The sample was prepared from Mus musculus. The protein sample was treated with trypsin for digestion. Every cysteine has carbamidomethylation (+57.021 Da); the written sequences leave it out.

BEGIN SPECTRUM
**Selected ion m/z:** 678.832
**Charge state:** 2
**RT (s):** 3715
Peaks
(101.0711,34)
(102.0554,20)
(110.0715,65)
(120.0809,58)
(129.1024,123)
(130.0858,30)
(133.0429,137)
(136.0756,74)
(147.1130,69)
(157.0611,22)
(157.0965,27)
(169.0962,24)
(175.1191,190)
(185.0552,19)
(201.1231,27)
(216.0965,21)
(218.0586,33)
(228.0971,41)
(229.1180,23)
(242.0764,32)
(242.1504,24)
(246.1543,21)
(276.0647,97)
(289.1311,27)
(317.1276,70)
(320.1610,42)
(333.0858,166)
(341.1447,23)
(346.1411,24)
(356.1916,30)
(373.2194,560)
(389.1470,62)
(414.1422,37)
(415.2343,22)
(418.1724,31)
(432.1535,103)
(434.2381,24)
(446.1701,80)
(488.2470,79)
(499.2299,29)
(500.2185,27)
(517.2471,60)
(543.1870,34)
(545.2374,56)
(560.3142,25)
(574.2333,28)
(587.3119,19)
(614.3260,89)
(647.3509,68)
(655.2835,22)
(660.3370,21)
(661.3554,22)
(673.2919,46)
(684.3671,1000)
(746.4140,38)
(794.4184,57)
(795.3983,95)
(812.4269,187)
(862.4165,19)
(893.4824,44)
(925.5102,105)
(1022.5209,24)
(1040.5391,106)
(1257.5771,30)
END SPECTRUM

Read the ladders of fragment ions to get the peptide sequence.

From precursor m/z 678.832 and charge 2+, the neutral mass comes to 1355.649 Da.

In the y series, reading runs from the C-terminus and begins at water plus a proton (19.018):
y1 175.1191: +156.1013 = R
y3 373.2194: +198.1003 = a gap that could be P + T
y4 488.2470: +115.0276 = D
y5 587.3119: +99.0649 = V
y6 684.3671: +97.0552 = P
y7 812.4269: +128.0598 = Q
y8 925.5102: +113.0833 = L/I
y9 1040.5391: +115.0289 = D
y11 1257.5771: +217.0380 = a gap that could be C(+57.02) + G
How far from the last y ion to MH+? 99.08 = V

Series: b; read from: N-terminus; start: a proton (1.007):
b? 157.0965: +156.0892 = a gap that could be R, or G + V
b? 317.1276: +160.0311 = C(+57.02)
b? 432.1535: +115.0259 = D
b? 545.2374: +113.0839 = L/I
b? 673.2919: +128.0545 = Q

Given the precursor mass, the b ion at 157.0965 and the y ion at 1257.5771 break bonds that are 57.01 apart: G

So far the sequence reads VGCDLQPVD<198.1003>R, with masses in place of the unread parts. L stands for leucine or isoleucine, which have the same mass.

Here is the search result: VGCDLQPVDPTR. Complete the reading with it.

Gap 198.1003 -> PT (198.100)
The peptide's calculated mass is 1355.650 Da.

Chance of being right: 0.99
Peak identities: [(101.0711, "immonium Q"), (129.1024, "a2"), (133.0429, "immonium C(cam)"), (157.0965, "b2"), (175.1191, "y1"), (201.1231, "int(DL-CO)"), (218.0586, "int(GC)"), (229.1180, "int(DL)"), (242.1504, "int(LQ)"), (276.0647, "int(CD)"), (289.1311, "a3"), (317.1276, "b3"), (333.0858, "int(GCD)"), (356.1916, "y3-NH3"), (373.2194, "y3"), (389.1470, "int(CDL)"), (414.1422, "b4-H2O"), (432.1535, "b4"), (446.1701, "int(GCDL)"), (488.2470, "y4"), (517.2471, "a5"), (545.2374, "b5"), (587.3119, "y5"), (655.2835, "b6-H2O"), (673.2919, "b6"), (684.3671, "y6"), (794.4184, "y7-H2O"), (795.3983, "y7-NH3"), (812.4269, "y7"), (925.5102, "y8"), (1022.5209, "y9-H2O"), (1040.5391, "y9"), (1257.5771, "y11")]